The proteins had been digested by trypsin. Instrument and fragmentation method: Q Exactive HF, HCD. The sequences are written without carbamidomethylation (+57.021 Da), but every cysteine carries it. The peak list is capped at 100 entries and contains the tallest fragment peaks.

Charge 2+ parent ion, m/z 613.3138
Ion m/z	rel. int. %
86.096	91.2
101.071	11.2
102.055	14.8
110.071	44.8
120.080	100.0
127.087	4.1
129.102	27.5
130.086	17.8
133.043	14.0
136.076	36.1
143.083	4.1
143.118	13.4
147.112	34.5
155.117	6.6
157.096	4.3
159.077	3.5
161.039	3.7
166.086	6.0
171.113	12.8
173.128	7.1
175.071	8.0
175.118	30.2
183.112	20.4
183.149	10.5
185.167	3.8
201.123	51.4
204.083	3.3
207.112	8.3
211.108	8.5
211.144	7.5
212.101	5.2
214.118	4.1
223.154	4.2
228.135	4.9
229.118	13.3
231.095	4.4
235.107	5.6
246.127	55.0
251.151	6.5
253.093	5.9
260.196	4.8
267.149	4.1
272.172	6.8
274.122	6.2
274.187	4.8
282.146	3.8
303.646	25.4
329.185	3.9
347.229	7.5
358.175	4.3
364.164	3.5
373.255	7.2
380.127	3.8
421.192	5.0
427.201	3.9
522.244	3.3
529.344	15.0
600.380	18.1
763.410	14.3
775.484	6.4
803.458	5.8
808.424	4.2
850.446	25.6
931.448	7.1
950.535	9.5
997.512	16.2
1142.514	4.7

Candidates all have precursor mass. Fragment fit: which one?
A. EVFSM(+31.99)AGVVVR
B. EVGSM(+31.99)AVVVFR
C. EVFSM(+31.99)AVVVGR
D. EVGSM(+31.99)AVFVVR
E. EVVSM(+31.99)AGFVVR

Best fit: A

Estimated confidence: probable
Annotated peaks: 120.080 is immonium F, 201.123 is a2, 175.118 is y1, 850.446 is y8, 600.380 is y6, 997.512 is y9, 529.344 is y5, 102.055 is a1, 763.410 is y7, 229.118 is b2, 211.108 is b2-H2O, 373.255 is y3, 228.135 is internal-AGV, 274.187 is y2, 358.175 is b3-H2O